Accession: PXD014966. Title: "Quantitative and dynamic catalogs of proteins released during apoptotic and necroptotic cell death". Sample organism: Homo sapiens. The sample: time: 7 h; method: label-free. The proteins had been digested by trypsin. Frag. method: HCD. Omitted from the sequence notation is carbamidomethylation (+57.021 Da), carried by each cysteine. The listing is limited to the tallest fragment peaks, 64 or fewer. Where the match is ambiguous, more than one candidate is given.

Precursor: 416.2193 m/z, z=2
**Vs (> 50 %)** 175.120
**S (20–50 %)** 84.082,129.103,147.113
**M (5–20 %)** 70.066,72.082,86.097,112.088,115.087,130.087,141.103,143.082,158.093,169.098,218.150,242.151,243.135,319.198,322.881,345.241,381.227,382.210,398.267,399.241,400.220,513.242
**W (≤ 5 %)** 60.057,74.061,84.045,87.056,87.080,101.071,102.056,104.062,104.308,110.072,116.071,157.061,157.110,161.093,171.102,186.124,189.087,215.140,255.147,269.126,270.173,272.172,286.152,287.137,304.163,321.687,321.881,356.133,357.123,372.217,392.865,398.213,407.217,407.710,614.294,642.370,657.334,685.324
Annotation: none made
Proposed peptide: unknown